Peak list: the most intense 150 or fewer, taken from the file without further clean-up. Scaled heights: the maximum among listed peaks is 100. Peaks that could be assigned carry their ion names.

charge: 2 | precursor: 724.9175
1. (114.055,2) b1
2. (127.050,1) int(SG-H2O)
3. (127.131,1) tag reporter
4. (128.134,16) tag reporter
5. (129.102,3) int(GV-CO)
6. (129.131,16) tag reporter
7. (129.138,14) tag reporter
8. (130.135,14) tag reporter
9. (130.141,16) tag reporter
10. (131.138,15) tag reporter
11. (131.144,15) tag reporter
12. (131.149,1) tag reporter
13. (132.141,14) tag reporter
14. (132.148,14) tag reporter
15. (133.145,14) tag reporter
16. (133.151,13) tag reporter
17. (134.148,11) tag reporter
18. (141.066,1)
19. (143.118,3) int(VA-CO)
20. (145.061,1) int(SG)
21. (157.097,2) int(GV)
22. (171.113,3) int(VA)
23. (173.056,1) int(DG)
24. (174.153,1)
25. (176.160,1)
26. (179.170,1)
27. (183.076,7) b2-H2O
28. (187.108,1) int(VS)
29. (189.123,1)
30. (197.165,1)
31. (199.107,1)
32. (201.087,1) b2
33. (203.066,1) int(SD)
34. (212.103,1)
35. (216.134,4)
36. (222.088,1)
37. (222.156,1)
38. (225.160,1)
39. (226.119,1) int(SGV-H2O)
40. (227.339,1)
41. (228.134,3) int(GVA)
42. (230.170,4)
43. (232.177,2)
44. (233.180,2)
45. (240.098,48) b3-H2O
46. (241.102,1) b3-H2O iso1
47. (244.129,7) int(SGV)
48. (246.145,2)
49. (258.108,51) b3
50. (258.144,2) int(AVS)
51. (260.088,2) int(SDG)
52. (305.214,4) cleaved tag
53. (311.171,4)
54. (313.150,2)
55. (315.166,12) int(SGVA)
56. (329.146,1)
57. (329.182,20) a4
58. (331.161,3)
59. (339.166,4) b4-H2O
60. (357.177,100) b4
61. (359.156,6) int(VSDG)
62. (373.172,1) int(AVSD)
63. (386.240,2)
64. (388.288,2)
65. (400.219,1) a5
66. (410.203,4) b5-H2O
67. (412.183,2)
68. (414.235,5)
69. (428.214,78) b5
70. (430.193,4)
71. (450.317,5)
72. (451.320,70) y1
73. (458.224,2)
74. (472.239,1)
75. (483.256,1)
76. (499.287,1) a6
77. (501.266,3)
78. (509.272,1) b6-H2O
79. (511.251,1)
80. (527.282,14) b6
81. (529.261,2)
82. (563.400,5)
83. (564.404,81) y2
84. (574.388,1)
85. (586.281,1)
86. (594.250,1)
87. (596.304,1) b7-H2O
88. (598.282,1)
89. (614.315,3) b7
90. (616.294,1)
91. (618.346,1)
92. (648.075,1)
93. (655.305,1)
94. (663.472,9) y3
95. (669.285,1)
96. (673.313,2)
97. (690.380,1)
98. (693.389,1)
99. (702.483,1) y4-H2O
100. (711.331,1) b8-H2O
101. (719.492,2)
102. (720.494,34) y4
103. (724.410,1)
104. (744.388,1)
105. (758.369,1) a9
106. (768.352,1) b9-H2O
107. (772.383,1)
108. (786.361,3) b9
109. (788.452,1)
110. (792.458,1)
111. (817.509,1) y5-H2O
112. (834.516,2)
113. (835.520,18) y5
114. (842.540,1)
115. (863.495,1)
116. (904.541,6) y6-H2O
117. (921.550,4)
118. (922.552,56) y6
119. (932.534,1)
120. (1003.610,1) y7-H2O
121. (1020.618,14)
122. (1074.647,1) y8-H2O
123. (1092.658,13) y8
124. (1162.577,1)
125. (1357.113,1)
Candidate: (ac)-ASGVAVSDGVIK(tmtpro)
Estimated confidence: very high
Explained intensity: 90%; Bonds covered: 11 of 11; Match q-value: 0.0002

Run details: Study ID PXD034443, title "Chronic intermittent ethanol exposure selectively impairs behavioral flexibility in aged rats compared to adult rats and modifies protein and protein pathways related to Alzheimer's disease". Sample species: Rattus norvegicus. Experimental condition: material: hippocampus; time: aged (70 weeks old at start); tmt mix: ethanol gavage and water gavage rats; fraction: 16. Digest: trypsin. MS/MS acquired on Q Exactive HF.